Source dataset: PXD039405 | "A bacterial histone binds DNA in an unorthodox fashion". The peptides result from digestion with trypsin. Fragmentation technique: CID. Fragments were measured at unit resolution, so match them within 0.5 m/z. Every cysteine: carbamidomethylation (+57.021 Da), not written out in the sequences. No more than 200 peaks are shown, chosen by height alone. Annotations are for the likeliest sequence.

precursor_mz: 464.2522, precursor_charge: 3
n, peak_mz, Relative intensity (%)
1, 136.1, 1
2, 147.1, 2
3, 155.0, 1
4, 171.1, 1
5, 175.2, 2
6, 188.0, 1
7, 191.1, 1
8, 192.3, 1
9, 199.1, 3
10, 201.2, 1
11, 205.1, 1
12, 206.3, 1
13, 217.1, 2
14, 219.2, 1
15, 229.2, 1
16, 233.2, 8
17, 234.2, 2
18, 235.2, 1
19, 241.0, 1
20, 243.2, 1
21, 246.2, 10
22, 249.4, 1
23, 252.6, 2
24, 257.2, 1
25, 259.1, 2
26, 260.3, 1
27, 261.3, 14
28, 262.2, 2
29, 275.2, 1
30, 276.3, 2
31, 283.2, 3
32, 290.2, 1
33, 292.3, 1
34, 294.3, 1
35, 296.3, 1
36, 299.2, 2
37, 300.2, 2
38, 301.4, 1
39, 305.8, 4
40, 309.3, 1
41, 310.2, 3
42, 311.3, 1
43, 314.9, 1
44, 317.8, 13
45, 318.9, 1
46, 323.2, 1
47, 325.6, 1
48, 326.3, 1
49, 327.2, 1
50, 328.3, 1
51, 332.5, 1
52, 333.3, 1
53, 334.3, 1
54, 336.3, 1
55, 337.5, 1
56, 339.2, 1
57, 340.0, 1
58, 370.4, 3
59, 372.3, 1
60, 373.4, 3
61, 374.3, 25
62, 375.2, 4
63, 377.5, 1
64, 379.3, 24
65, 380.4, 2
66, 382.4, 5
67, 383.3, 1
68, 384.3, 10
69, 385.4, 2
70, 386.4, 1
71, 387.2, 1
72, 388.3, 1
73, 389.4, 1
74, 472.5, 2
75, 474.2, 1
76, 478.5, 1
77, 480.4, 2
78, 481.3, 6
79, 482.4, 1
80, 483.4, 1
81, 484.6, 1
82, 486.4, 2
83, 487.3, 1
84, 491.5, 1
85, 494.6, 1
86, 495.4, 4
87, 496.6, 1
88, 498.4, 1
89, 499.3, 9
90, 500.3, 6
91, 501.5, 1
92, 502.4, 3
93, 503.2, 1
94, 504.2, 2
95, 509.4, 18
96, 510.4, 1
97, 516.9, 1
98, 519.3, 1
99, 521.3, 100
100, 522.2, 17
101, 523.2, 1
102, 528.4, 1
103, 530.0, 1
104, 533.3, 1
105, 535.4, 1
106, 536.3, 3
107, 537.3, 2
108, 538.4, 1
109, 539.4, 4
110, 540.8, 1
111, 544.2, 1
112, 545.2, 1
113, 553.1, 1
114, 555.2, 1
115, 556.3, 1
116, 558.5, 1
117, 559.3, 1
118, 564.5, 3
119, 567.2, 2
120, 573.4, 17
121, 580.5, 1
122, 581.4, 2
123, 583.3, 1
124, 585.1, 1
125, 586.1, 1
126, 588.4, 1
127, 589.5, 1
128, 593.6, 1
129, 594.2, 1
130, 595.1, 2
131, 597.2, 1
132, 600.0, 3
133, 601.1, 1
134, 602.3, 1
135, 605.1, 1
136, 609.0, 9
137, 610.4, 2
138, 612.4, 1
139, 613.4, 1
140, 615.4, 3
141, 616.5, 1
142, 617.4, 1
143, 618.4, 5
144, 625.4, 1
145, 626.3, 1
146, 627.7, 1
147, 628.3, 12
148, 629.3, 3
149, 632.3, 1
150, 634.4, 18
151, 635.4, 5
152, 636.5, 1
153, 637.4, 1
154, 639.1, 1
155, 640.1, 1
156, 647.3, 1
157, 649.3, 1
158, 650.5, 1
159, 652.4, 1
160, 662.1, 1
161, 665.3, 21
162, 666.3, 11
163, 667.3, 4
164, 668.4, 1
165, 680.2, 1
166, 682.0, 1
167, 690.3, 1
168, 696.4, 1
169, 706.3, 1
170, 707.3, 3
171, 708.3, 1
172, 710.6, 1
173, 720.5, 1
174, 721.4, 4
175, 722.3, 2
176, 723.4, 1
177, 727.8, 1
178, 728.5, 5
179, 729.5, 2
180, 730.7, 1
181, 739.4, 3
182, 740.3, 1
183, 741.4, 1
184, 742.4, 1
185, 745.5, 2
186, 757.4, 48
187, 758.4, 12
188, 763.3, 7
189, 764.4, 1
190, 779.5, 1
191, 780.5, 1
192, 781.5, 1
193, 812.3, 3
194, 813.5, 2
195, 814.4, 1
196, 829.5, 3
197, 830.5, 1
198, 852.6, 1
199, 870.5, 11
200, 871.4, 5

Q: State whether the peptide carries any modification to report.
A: No reportable modification.

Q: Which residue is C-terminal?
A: Arginine (R).

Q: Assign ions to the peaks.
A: 246.2 y2 +AR | 374.3 y3 +Q | 521.3 y4 +F | 261.3 y4^2+ | 634.4 y5 +L | 317.8 y5^2+ | 763.3 y6 +E | 382.4 y6^2+ | 499.3 b5 | 628.3 b6 +E | 757.4 b7 +E | 379.3 b7^2+ | 870.5 b8 +L | 509.4 b9^2+ +F | 504.2 y4-NH3 | 739.4 b7-H2O | 384.3 a4 | 573.4 b10^2+ or y10-H2O^2+ | 609.0 b11^2+ or y11-H2O^2+ | 375.2 y3 M+1 | 522.2 y4 M+1 | 629.3 b6 M+1 | 635.4 y5 M+1 | 740.3 b7-H2O M+1 | 758.4 b7 M+1 | 764.4 y6 M+1 | 871.4 b8 M+1

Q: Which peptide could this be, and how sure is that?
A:
1. RAALSEELFQAR (99%)

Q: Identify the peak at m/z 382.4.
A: m/z 382.4 represents y6^2+, namely the last 6 residues (ELFQAR), charge 2+.